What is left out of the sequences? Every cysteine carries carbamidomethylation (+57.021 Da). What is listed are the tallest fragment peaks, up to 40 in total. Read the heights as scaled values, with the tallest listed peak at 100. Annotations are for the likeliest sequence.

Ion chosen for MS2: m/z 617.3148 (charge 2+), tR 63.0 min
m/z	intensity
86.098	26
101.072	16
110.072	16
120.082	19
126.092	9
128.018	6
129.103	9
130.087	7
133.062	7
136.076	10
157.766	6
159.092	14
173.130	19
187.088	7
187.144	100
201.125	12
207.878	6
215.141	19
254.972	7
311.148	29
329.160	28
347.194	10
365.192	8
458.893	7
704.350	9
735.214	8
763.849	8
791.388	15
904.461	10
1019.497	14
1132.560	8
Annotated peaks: 347.194 = y(3) +AEK | 704.350 = y(6) +DLE | 791.388 = y(7) +S | 904.461 = y(8) +L | 1019.497 = y(9) +D | 215.141 = b(2) +TL | 129.103 = y(1)-H2O | 130.087 = y(1)-NH3 | 187.144 = a(2) | 173.130 = internal-LS-CO | 201.125 = internal-LS | 86.098 = Imm-L/I
Likeliest peptide: TLDLSDLEAEK [almost certain]
Modifications: none; Elemental formula: C52H88N12O22; Mass error: +1.2 ppm; Share of listed intensity explained: 53%; Source protein: Stearoyl-CoA desaturase (SCD, O00767); Location: 199-209; Cleavage: one end was not made by the enzyme; Residues whose order the peaks leave open: T1-L2, D6-E8, A9-K11

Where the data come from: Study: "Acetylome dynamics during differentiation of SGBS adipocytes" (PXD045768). The origin of the sample is Homo sapiens. Experimental condition: strain: SGBS; material: differentiating adipocytes (cells); treatment: adipogenic differentiation; extract: acetyl-lysine immunoaffinity enriched peptides. Proteolysis was carried out with trypsin. Instrument for these spectra: Q Exactive HF.